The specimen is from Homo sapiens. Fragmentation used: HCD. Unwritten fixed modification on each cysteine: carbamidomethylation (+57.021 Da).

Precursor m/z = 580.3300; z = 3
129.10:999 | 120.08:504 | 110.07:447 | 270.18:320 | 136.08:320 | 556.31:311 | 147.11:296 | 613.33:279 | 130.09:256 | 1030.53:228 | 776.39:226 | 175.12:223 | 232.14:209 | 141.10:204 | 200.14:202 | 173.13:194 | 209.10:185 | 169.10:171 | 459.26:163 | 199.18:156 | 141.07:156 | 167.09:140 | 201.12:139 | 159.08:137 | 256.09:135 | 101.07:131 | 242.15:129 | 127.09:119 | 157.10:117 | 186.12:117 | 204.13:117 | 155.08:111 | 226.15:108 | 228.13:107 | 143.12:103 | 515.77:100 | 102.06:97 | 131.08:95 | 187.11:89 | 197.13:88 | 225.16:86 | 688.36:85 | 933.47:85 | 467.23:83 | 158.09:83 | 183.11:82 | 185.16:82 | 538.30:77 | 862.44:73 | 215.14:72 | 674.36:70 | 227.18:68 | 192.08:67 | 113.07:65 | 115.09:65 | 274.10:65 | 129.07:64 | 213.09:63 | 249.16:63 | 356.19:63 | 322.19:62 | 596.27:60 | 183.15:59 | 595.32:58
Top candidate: (carb)-IAQPKGVLLYGPPGTGK
Certainty: 0.90
Modifications: carbamylation on the N-terminus; Calculated monoisotopic mass: 1737.9778 Da; Precursor mass error: -5.5 ppm; Explained intensity: 43%; Measured neutral mass: 1737.968 Da; Residues whose order the peaks leave open: P4-L9, P13-T15
Marked peaks: {"147.11": "y1", "204.13": "y2", "459.26": "y5", "556.31": "y6", "613.33": "y7", "776.39": "y8", "157.10": "b1", "228.13": "b2", "356.19": "b3", "130.09": "y1-NH3", "186.12": "y2-H2O", "187.11": "y2-NH3", "538.30": "y6-H2O", "595.32": "y7-H2O", "129.10": "a1", "200.14": "a2", "270.18": "internal GVL", "101.07": "imm. Q", "136.08": "imm. Y"}